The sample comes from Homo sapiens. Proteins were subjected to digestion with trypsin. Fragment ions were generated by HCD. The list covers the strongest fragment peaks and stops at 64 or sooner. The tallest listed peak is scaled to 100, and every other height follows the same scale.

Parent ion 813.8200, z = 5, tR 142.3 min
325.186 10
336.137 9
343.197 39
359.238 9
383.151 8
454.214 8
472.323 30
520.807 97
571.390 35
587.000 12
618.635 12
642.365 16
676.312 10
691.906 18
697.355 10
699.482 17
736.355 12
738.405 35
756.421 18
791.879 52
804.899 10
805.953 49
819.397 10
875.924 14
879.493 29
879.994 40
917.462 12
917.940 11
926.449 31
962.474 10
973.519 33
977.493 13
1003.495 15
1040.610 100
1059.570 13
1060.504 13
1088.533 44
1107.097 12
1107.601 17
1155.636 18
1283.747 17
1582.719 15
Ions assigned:
m/z 325.186: b3-18
m/z 336.137: internal GMF
m/z 343.197: b3
m/z 359.238: y3
m/z 472.323: y4
m/z 520.807: y9^2
m/z 571.390: y5
m/z 642.365: y11^2
m/z 691.906: y12^2
m/z 699.482: y6
m/z 738.405: y20^3
m/z 756.421: y13^2
m/z 791.879: b12^2
m/z 805.953: y14^2
m/z 875.924: b14^2
m/z 879.493: y15^2
m/z 879.994: y15^2 iso1
m/z 917.940: b15-17^2
m/z 926.449: b15^2
m/z 973.519: y17^2
m/z 1003.495: b17^2
m/z 1040.610: y9
m/z 1088.533: b19^2
m/z 1107.097: y20^2
m/z 1107.601: y20^2 iso1
m/z 1155.636: y10
m/z 1283.747: y11
m/z 1582.719: b12
Proposed peptide: TQLYDKQREEYQPATPGLGMFVEVKDPEDKVILAR via the M+1 peak
Assignment confidence: fairly confident
PTMs: none | Formula: C181H287N47O57S | Monoisotopic mass: 4063.0725 Da | Cleavages seen: 18 of 34 | From protein: Transmembrane emp24 domain-containing protein 9 (TMED9, Q9BVK6)